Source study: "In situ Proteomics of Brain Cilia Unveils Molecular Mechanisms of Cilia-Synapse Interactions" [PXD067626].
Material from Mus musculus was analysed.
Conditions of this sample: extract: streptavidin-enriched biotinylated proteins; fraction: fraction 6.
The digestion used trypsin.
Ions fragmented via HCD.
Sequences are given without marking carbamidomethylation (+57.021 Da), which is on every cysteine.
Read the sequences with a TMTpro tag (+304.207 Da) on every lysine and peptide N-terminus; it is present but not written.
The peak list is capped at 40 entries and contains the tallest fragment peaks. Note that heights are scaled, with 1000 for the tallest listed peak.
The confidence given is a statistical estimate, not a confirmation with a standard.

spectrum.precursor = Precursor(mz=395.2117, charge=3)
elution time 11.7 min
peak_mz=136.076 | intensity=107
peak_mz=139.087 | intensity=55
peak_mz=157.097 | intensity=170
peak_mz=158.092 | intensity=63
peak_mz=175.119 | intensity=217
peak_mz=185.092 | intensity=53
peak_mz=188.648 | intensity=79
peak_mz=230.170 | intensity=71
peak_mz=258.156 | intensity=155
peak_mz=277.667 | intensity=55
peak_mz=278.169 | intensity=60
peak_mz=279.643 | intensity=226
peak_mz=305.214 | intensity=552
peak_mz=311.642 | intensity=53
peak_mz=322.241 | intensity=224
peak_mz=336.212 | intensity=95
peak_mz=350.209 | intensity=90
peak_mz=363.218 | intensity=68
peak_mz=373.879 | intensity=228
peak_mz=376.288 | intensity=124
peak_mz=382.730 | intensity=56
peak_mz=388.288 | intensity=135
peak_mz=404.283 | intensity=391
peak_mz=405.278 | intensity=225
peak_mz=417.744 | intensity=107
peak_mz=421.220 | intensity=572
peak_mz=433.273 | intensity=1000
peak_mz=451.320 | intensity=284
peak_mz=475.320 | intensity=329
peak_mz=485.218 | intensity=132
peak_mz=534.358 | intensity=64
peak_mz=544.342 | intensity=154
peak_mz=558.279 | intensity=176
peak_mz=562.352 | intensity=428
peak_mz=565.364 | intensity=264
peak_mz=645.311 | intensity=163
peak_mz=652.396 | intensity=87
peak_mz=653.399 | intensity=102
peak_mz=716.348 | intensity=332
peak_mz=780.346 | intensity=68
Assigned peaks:
m/z 175.12: y1
m/z 485.22: y3
m/z 311.64: y4++
m/z 780.35: y6
m/z 404.28: b1
m/z 475.32: b2
m/z 562.35: b3
m/z 350.21: b4++
m/z 158.09: y1-NH3
m/z 258.16: y2-CH4SO
m/z 421.22: y3-CH4SO
m/z 558.28: y4-CH4SO
m/z 279.64: y4-CH4SO++
m/z 645.31: y5-CH4SO
m/z 716.35: y6-CH4SO
m/z 544.34: b3-H2O
m/z 376.29: a1
m/z 534.36: a3
m/z 373.88: prec-CH4SO+++
m/z 136.08: Imm-Y
m/z 305.21: tag ion
Leading candidate: VASHYM(ox)R
Certainty: secure, 99%
Calculated monoisotopic mass: 1182.6140 Da | Mass error: -0.6 ppm | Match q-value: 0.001 | From protein: Peripheral plasma membrane protein CASK (Cask, O70589) | Cleavage: one end was not made by the enzyme